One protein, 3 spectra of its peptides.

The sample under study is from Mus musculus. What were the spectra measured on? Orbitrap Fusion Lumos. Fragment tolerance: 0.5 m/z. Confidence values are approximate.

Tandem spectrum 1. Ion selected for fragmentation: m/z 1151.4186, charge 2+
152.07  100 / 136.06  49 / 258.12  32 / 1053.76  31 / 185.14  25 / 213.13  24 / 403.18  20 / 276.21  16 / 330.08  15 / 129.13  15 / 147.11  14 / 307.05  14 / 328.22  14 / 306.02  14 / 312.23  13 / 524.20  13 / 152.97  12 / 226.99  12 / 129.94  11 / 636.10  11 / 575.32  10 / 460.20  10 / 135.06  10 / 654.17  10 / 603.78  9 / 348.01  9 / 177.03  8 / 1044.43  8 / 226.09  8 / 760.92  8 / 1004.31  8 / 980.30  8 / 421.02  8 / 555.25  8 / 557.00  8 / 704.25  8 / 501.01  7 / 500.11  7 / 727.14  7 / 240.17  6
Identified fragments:
- y1-H2O, 129.13
- y1, 147.11
- a2, 185.14
- b2, 213.13
- y2-H2O, 258.12
- y2, 276.21
- b3, 328.22
- y4-H3PO4, 460.20
- y9-H3PO4^2, 555.25
- y5-H3PO4, 575.32
- y6-H3PO4, 704.25
- y8-H3PO4, 980.30
Interpretation: VLDEEGS[Phospho]EREFEEDS[Phospho]DEK
Est. probability: 0.99

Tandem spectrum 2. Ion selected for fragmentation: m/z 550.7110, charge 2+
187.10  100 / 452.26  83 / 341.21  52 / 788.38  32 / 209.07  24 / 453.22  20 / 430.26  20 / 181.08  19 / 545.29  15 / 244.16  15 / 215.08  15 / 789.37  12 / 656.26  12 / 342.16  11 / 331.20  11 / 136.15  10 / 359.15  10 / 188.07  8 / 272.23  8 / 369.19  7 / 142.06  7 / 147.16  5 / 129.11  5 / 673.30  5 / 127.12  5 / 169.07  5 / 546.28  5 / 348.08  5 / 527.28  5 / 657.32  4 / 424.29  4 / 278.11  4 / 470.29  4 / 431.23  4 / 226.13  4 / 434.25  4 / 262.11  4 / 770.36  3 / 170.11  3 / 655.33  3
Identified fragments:
- y1-H2O, 129.11
- y1, 147.16
- a2, 187.10
- b2, 215.08
- y2-H2O, 244.16
- y2, 262.11
- y3-H3PO4, 331.20
- y4-H3PO4, 430.26
- y4-H3PO4 M+1, 431.23
- y5-H3PO4, 545.29
- y5-H3PO4 M+1, 546.28
- b6-NH3, 655.33
- y6-H3PO4, 673.30
- y7-H3PO4, 788.38
- y7-H3PO4 M+1, 789.37
Interpretation: DVDQDVS[Phospho]DK
Est. probability: 0.99

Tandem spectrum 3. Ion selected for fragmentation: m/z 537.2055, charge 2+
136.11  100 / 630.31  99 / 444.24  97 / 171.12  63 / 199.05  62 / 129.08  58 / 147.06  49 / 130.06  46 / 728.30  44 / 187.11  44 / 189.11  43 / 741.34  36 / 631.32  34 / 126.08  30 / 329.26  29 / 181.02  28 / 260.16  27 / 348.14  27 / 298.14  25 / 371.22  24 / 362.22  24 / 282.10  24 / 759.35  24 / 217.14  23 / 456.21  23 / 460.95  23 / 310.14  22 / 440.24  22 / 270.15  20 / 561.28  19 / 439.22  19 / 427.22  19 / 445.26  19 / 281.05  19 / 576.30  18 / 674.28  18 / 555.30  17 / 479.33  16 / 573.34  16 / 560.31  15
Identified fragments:
- y1-H2O, 129.08
- y1, 147.06
- a2, 189.11
- b2-H2O, 199.05
- b2, 217.14
- y2, 260.16
- y3-H3PO4, 329.26
- y3, 427.22
- y4-H3PO4, 444.24
- y4-H3PO4 M+1, 445.26
- y5-H3PO4, 573.34
- y6-H3PO4, 630.31
- y6-H3PO4 M+1, 631.32
- y6, 728.30
- y7-H3PO4, 759.35
Interpretation: ESEGEDS[Phospho]LK
Est. probability: 0.99

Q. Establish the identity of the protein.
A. 17S U2 SnRNP complex component HTATSF1 (Htatsf1, Q8BGC0).

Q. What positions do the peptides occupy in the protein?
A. ESEGEDSLK (527-535), DVDQDVSDK (572-580), VLDEEGSEREFEEDSDEK (607-624).

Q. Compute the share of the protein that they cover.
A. Residue count: 36 covered of 757 total (5%).